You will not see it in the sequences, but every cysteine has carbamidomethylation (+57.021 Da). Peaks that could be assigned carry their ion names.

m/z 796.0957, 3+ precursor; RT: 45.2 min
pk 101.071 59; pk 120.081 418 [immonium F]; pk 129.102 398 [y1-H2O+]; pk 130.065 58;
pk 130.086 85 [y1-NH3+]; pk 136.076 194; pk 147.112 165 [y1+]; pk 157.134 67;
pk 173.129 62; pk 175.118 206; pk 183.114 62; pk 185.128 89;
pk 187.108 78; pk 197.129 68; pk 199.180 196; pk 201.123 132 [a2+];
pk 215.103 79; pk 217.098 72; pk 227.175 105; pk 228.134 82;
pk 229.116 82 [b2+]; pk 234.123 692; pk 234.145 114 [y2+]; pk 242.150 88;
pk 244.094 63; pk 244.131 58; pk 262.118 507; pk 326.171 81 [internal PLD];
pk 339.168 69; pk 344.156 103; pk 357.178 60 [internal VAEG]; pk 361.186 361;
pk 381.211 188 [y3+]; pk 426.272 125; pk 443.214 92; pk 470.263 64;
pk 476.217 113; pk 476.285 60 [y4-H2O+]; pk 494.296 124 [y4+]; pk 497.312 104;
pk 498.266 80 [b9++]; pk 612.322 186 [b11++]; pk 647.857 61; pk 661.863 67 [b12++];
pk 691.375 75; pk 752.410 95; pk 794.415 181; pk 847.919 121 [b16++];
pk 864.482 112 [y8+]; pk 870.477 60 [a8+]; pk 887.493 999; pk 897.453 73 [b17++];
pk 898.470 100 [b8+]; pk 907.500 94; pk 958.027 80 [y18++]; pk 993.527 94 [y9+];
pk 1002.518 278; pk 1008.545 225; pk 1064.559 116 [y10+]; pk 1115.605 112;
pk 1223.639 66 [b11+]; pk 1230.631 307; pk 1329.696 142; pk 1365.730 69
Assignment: IDDKGNRVPLDVAEGDVVIFSK
Match confidence: 99%
Monoisotopic mass: 2385.2540 Da
Matched intensity: 32%
Residues the ladder does not order: I1-D2, D3-K4, G5-V8, L10-D11, G15-D16

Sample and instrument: Protease used: trypsin. Acquisition was done on Q Exactive HF.